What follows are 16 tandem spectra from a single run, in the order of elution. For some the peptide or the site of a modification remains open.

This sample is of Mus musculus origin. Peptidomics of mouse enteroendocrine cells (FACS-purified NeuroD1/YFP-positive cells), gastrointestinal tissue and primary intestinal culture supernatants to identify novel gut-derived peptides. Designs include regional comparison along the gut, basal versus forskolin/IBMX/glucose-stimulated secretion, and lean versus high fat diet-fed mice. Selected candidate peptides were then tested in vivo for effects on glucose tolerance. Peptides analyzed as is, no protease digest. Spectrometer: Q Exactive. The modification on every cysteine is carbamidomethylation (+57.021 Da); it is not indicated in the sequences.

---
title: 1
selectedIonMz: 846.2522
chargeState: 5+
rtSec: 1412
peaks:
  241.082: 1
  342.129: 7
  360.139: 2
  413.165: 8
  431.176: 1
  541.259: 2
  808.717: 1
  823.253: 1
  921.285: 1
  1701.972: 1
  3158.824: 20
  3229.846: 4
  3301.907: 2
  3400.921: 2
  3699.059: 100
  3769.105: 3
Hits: unassigned
Neutral mass: 4226.225 Da

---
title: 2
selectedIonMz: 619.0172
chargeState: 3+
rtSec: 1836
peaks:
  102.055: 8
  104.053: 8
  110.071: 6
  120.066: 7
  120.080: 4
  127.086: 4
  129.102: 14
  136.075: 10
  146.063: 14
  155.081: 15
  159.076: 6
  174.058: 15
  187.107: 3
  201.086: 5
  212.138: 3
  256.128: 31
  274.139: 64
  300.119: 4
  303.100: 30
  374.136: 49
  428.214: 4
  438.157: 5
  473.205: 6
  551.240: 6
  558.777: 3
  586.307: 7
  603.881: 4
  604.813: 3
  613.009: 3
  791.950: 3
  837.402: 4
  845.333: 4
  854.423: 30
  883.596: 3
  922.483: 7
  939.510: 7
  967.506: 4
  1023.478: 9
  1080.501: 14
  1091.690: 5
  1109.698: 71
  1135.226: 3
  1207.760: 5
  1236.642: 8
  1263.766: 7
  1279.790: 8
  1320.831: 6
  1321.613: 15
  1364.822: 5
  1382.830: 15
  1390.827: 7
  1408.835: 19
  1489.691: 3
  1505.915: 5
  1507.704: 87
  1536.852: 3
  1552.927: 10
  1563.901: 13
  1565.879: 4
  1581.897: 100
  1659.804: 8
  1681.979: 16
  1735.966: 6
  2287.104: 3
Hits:
  [Acetyl]-MEAVPEKKKKVATVPGT | good
PTMs: acetylation on the N-terminus
Neutral mass: 1854.030 Da
Peak labels: 102.055 = y1-18 | 104.053 = Imm-M | 120.066 = y1 | 127.086 = internal PG-28 | 146.063 = a1 | 155.081 = internal PG | 159.076 = y2-18 | 174.058 = b1 | 201.086 = internal EA | 256.128 = y3-18 | 274.139 = y3 | 303.100 = b2 | 374.136 = b3 | 473.205 = b4 | 613.009 = p-18^3 | 1364.822 = y13-18 | 1382.830 = y13 | 1552.927 = y15 | 1581.897 = b14 | 1681.979 = y16 | 1735.966 = b16

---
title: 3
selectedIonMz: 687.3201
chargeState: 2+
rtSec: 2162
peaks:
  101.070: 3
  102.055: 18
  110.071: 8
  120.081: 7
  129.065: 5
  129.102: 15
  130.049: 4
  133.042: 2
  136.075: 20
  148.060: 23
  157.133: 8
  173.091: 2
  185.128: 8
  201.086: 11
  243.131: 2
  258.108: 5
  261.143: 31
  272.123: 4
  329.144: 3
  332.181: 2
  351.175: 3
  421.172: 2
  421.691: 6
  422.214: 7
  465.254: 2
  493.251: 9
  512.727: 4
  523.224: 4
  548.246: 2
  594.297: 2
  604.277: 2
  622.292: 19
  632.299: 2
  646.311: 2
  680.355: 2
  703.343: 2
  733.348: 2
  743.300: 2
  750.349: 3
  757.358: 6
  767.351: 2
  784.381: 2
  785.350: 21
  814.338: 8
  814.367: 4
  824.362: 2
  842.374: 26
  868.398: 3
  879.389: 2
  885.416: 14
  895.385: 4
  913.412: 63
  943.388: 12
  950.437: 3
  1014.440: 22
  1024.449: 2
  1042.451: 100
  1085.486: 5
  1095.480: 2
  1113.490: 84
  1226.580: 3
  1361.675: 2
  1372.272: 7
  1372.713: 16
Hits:
  VGGHAAEYGAEALE | fair
  IGGHGAEYGAEALE | speculative
More than one sequence is compatible with the scan.
Neutral mass: 1372.626 Da
Peak labels for the leading candidate: 101.070 = internal GA-28 | 102.055 = Imm-E | 110.071 = Imm-H | 129.065 = internal GA | 129.102 = a2 | 130.049 = y1-18 | 136.075 = Imm-Y | 148.060 = y1 | 157.133 = internal AL-28 | 173.091 = internal AE-28 | 185.128 = internal AL | 201.086 = internal AE | 243.131 = y2-18 | 258.108 = internal GAE | 261.143 = y2 | 272.123 = internal AAE | 329.144 = internal GAEA | 332.181 = y3 | 351.175 = b4 | 421.172 = internal AEYG | 421.691 = b9^2 | 422.214 = b5 | 465.254 = a6 | 493.251 = b6 | 512.727 = b11-18^2 | 548.246 = b12-18^2 | 594.297 = a7 | 604.277 = b7-18 | 622.292 = b7 | 757.358 = a8 | 767.351 = b8-18 | 785.350 = b8 | 824.362 = b9-18 | 842.374 = b9 | 885.416 = a10 | 913.412 = b10 | 1024.449 = b11-18 | 1042.451 = b11 | 1095.480 = b12-18 | 1113.490 = b12 | 1226.580 = b13

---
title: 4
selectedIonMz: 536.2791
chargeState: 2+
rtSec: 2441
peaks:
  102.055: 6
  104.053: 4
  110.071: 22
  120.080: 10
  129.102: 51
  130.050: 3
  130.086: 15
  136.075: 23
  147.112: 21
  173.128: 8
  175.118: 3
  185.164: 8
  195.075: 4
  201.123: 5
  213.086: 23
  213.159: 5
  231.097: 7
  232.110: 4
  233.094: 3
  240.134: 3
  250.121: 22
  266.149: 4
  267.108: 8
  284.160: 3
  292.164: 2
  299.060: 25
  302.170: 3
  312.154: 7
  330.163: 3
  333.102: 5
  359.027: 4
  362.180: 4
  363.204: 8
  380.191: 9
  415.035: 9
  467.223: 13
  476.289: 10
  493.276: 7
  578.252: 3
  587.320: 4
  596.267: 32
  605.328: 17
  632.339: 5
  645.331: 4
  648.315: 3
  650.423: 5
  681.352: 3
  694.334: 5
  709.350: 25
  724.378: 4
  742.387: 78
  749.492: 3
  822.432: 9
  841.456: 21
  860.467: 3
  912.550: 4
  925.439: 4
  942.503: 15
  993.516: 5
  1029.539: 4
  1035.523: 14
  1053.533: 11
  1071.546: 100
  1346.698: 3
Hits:
  ETVFKEYR | good
PTMs: none
Neutral mass: 1070.544 Da
Peak labels: 102.055 = a1 | 120.080 = Imm-F | 136.075 = Imm-Y | 175.118 = y1 | 213.086 = b2-18 | 231.097 = b2 | 302.170 = a3 | 312.154 = b3-18 | 330.163 = b3 | 467.223 = y3 | 476.289 = internal TVFK | 587.320 = b5-18 | 605.328 = b5 | 724.378 = y5-18 | 742.387 = y5 | 841.456 = y6 | 942.503 = y7 | 1071.546 = p

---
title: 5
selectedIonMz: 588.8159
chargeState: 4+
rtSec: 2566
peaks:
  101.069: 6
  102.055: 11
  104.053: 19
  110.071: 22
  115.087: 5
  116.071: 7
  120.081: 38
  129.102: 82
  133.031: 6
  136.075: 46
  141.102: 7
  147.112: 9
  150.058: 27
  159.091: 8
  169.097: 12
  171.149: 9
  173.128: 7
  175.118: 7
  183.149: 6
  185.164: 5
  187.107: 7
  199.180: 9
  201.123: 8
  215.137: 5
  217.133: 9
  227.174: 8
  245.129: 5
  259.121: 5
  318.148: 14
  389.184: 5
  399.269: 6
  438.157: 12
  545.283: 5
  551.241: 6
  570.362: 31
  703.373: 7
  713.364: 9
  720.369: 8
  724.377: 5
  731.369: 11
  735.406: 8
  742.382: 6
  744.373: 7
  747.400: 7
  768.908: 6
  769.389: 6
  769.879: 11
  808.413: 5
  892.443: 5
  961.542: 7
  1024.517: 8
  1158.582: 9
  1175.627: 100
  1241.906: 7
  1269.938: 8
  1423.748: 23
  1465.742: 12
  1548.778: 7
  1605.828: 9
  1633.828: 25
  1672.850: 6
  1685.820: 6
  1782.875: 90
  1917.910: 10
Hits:
  KKVVDPFSKKDWYDVKAPAM | good
PTMs: none
Neutral mass: 2351.234 Da
Peak labels: 104.053 = Imm-M | 120.081 = Imm-F | 129.102 = b2^2 | 136.075 = Imm-Y | 141.102 = internal AP-28 | 150.058 = y1 | 159.091 = Imm-W | 169.097 = internal AP | 217.133 = internal PF-28 | 245.129 = internal PF | 318.148 = y3 | 389.184 = y4 | 570.362 = b5 | 703.373 = internal PFSKKD | 713.364 = y7-18 | 731.369 = y7 | 769.879 = y13^2 | 1685.820 = y14 | 1782.875 = y15

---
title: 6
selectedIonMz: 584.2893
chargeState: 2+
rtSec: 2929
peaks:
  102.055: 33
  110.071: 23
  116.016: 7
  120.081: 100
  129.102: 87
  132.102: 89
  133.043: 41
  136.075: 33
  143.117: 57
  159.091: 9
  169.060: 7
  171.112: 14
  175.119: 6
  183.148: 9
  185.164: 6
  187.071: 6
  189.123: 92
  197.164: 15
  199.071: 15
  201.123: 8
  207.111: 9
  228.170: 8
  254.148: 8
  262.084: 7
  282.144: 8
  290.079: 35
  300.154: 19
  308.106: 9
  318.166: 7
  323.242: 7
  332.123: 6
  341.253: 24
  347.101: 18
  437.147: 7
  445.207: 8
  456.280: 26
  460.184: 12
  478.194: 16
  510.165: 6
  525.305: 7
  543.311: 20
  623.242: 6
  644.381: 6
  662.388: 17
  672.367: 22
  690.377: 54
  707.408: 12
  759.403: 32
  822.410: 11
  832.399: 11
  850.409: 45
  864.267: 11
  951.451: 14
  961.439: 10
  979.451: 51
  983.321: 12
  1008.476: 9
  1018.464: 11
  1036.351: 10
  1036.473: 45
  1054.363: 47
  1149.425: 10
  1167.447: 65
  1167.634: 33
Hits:
  KVLDSFCEGL | firm
PTMs: only the fixed ones
Neutral mass: 1166.564 Da
Peak labels: 102.055 = Imm-E | 120.081 = Imm-F | 132.102 = y1 | 133.043 = Imm-C(cam) | 169.060 = internal EG-18 | 171.112 = y2-18 | 187.071 = internal EG | 189.123 = y2 | 228.170 = b2 | 262.084 = internal CE-28 | 290.079 = internal CE | 300.154 = y3-18 | 308.106 = internal FC | 318.166 = y3 | 323.242 = b3-18 | 341.253 = b3 | 347.101 = internal CEG | 437.147 = internal FCE | 456.280 = b4 | 460.184 = y4-18 | 478.194 = y4 | 510.165 = internal DSFC | 525.305 = b5-18 | 543.311 = b5 | 662.388 = a6 | 672.367 = b6-18 | 690.377 = b6 | 822.410 = a7 | 832.399 = b7-18 | 850.409 = b7 | 951.451 = a8 | 961.439 = b8-18 | 979.451 = b8 | 1008.476 = a9 | 1018.464 = b9-18 | 1036.473 = b9

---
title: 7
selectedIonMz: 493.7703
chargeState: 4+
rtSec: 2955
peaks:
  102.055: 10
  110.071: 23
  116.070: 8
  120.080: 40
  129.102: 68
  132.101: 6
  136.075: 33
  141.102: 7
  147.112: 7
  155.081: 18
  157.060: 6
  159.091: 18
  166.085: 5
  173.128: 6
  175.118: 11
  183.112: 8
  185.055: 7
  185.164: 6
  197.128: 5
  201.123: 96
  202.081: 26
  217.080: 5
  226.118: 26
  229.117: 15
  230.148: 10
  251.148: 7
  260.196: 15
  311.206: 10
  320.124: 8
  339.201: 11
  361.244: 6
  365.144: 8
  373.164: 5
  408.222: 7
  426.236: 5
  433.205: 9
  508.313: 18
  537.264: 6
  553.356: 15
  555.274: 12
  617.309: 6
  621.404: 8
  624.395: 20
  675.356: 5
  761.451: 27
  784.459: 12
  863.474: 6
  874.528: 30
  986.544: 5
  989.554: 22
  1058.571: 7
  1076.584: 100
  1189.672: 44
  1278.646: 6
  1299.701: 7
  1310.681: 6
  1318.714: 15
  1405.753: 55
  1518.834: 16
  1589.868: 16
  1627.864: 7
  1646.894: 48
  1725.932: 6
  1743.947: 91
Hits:
  DLPGALSELSDLHAHKLR | firm
PTMs: none
Neutral mass: 1971.052 Da
Peak labels: 102.055 = Imm-E | 110.071 = Imm-H | 155.081 = internal PG | 175.118 = y1 | 201.123 = a2 | 217.080 = internal SE | 226.118 = internal PGA | 229.117 = b2 | 251.148 = internal LH | 339.201 = internal LPGA | 426.236 = internal PGALS | 553.356 = y4 | 555.274 = internal PGALSE | 624.395 = y5 | 761.451 = y6 | 863.474 = y16-18^2 | 874.528 = y7 | 989.554 = y8 | 1058.571 = y9-18 | 1076.584 = y9 | 1189.672 = y10 | 1318.714 = y11 | 1405.753 = y12 | 1518.834 = y13 | 1589.868 = y14 | 1646.894 = y15 | 1725.932 = y16-18 | 1743.947 = y16

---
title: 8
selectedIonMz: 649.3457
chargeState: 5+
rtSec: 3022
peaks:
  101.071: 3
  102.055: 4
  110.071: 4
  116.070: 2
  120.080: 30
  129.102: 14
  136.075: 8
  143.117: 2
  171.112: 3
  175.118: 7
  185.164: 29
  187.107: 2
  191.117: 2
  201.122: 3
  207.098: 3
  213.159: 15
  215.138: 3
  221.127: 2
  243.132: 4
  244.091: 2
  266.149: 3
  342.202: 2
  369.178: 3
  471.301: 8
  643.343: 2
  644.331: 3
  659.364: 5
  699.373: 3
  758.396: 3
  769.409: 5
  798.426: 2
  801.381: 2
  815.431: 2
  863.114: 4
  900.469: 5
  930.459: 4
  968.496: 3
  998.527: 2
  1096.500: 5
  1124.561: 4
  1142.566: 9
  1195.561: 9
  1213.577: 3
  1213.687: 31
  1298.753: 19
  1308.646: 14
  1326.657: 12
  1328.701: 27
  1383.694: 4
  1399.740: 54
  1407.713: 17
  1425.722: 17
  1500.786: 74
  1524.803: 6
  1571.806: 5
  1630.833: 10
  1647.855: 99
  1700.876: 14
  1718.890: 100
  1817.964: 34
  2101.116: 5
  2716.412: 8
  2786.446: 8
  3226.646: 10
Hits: unassigned
Neutral mass: 3241.692 Da

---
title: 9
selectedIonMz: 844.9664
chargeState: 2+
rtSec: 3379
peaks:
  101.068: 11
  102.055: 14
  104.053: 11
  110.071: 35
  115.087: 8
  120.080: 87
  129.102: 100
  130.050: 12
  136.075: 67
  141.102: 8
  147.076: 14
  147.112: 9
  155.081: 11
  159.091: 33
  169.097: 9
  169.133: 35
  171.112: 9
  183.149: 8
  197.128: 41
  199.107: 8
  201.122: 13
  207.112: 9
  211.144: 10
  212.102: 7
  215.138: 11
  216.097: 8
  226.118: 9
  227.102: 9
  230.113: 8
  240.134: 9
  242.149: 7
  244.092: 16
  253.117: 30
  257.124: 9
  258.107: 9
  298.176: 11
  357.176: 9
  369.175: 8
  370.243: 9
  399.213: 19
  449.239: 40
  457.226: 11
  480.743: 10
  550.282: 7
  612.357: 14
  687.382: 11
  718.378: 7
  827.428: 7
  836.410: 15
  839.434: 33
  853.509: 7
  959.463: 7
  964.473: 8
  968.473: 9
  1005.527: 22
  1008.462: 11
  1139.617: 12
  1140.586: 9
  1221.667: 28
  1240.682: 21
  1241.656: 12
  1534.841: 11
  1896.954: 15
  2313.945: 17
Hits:
  AAKVLEQLTGQTPVFS | good
PTMs: none
Neutral mass: 1687.918 Da
Peak labels: 102.055 = Imm-E | 115.087 = a2 | 120.080 = Imm-F | 253.117 = y2 | 298.176 = internal TPV | 370.243 = b4 | 449.239 = y4 | 550.282 = y5 | 836.410 = y8 | 853.509 = b8 | 1240.682 = b12

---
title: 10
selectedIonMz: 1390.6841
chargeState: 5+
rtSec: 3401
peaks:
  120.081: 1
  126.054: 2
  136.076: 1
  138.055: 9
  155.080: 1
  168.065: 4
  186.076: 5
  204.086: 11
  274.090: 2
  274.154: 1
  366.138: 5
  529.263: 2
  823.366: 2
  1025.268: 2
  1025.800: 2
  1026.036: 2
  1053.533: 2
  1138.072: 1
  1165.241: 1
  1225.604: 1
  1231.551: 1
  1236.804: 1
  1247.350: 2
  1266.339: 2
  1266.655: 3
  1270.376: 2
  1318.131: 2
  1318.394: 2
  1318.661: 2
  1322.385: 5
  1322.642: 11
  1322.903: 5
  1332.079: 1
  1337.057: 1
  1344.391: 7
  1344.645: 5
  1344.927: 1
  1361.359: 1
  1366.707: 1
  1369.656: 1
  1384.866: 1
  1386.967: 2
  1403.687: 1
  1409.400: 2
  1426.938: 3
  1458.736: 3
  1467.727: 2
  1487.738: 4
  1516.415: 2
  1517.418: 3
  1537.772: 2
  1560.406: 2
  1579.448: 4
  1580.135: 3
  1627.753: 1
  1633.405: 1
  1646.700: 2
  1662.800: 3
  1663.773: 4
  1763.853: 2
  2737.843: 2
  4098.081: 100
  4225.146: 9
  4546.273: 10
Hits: unidentified
Neutral mass: 6948.384 Da

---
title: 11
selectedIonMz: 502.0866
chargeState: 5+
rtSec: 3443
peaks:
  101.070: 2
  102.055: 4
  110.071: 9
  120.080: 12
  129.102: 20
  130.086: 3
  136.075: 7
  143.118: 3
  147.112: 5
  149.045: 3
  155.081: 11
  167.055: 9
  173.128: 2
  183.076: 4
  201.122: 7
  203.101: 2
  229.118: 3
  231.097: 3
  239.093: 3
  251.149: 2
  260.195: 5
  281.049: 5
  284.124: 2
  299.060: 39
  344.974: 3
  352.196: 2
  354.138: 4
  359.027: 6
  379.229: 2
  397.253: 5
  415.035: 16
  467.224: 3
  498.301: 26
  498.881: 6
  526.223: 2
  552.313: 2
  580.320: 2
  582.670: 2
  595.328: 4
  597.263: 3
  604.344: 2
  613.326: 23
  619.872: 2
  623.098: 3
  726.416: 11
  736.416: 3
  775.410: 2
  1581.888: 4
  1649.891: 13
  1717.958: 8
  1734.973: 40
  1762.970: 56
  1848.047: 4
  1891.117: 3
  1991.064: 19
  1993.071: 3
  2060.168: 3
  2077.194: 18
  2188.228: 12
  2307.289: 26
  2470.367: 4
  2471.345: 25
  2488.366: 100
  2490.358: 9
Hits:
  QATENAKEEVKRILGLLDTHLK | good
PTMs: none
Neutral mass: 2505.397 Da
Peak labels: 101.070 = a1 | 102.055 = Imm-E | 110.071 = Imm-H | 129.102 = y1-18 | 130.086 = y1-17 | 147.112 = y1 | 183.076 = b2-17 | 260.195 = y2 | 284.124 = b3-17 | 352.196 = internal THL | 354.138 = internal DTH | 397.253 = y3 | 467.224 = internal LDTH | 498.301 = y4 | 526.223 = b5-18 | 597.263 = b6-18 | 613.326 = y5 | 726.416 = y6 | 1649.891 = b15-18 | 1762.970 = b16-18 | 1991.064 = b18-18 | 2060.168 = y18-17 | 2077.194 = y18 | 2188.228 = y19-18 | 2307.289 = y20

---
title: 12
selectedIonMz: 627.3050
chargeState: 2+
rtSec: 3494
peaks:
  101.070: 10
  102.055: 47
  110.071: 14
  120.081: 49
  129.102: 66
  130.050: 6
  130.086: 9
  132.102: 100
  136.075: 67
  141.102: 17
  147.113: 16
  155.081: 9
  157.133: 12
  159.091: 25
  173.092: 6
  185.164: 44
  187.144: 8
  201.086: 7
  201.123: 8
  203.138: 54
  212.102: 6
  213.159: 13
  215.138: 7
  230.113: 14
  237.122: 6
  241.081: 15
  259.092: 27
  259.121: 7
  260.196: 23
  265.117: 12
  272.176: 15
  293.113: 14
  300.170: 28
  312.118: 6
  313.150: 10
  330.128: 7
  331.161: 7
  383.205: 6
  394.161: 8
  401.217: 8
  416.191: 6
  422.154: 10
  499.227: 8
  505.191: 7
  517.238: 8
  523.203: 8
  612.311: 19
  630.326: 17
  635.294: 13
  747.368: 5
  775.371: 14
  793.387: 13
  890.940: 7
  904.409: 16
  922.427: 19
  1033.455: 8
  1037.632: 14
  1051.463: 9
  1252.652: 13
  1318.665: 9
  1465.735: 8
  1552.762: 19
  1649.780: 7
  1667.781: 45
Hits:
  IWTQTYEEAL | firm
PTMs: none
Neutral mass: 1252.595 Da
Peak labels: 101.070 = Imm-Q | 102.055 = Imm-E | 132.102 = y1 | 136.075 = Imm-Y | 159.091 = Imm-W | 203.138 = y2 | 272.176 = a2 | 300.170 = b2 | 312.118 = internal EEA-18 | 313.150 = internal TQT-18 | 330.128 = internal EEA | 331.161 = internal TQT | 383.205 = b3-18 | 394.161 = internal TYE | 401.217 = b3 | 416.191 = internal WTQ | 422.154 = internal YEE | 517.238 = internal WTQT | 523.203 = internal TYEE | 612.311 = b5-18 | 630.326 = b5 | 775.371 = b6-18 | 793.387 = b6 | 904.409 = b7-18 | 922.427 = b7 | 1033.455 = b8-18 | 1051.463 = b8

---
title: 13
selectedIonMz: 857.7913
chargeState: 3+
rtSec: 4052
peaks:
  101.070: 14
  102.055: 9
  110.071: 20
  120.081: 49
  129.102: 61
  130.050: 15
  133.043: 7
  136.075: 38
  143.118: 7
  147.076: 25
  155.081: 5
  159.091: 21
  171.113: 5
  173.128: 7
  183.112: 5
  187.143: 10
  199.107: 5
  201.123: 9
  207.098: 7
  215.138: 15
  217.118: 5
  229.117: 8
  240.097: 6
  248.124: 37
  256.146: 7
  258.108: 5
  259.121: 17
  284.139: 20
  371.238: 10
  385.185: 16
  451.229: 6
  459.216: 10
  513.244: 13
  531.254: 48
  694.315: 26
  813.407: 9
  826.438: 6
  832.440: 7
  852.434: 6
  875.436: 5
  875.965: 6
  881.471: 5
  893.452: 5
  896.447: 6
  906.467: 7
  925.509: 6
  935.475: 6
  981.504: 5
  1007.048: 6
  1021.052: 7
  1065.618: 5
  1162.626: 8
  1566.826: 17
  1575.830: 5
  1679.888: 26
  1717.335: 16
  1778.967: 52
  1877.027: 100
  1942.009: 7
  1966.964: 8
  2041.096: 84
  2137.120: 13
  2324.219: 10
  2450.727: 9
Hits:
  GKVNADEVGGEALGRLLVVYPWTQ | good
PTMs: none
Neutral mass: 2570.352 Da
Peak labels: 101.070 = Imm-Q | 102.055 = Imm-E | 130.050 = y1-17 | 136.075 = Imm-Y | 143.118 = internal LG-28 | 147.076 = y1 | 159.091 = Imm-W | 171.113 = internal LG | 201.123 = internal EV-28 | 229.117 = internal EV | 240.097 = internal GEA-18 | 248.124 = y2 | 256.146 = internal PW-28 | 258.108 = internal GEA | 284.139 = internal PW | 385.185 = internal PWT | 513.244 = y4-18 | 531.254 = y4 | 694.315 = y5 | 813.407 = b8 | 881.471 = b18-17^2 | 1021.052 = b20^2 | 1162.626 = b22^2 | 1566.826 = b16 | 1679.888 = b17 | 1778.967 = b18 | 2041.096 = b20 | 2324.219 = b22

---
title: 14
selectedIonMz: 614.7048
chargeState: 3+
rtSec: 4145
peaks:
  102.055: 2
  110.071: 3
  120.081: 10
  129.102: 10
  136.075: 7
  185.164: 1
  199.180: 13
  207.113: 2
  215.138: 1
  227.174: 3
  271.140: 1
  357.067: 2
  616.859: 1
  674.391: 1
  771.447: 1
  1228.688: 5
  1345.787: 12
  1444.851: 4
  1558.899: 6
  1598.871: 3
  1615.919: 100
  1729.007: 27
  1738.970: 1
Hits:
  LLGNVLVVVLARRFGSE | good
PTMs: none
Neutral mass: 1841.093 Da
Peak labels: 102.055 = Imm-E | 120.081 = Imm-F | 199.180 = a2 | 227.174 = b2 | 271.140 = internal GNV | 616.859 = y11^2 | 771.447 = y14-17^2 | 1345.787 = y12 | 1444.851 = y13 | 1558.899 = y14 | 1615.919 = y15 | 1729.007 = y16

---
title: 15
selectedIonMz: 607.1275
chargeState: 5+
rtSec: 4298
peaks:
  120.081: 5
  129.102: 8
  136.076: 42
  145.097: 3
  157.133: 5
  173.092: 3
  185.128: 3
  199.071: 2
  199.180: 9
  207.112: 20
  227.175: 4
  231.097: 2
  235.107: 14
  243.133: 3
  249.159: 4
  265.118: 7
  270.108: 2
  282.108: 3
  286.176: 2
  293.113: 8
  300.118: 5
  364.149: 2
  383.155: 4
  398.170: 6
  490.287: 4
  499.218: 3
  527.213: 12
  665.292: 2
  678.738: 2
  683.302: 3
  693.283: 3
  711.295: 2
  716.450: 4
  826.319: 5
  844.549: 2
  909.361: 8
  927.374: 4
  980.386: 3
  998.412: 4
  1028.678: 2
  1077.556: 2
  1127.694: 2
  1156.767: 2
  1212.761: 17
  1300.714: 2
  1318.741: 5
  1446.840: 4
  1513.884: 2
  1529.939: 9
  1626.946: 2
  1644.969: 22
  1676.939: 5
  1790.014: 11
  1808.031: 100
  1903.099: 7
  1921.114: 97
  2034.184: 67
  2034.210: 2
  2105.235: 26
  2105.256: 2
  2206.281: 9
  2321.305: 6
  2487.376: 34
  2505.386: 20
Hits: unidentified
Neutral mass: 3030.601 Da

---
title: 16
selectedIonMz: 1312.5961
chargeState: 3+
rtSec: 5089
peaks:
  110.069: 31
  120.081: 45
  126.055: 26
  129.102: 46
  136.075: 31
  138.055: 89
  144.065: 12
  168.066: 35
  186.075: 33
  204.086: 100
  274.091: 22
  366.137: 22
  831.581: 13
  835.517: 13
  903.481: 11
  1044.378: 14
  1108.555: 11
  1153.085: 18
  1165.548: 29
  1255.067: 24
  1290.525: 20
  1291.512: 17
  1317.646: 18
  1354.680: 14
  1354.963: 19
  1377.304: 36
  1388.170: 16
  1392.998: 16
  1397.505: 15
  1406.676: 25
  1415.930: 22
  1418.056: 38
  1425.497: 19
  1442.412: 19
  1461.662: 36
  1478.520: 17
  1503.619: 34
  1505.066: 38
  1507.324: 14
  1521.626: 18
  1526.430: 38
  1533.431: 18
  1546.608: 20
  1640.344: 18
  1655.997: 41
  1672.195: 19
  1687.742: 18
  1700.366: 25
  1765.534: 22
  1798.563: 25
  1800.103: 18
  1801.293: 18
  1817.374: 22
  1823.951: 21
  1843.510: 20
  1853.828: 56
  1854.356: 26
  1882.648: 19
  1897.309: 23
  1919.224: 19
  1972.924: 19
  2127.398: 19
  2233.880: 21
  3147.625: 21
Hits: unidentified
Neutral mass: 3934.766 Da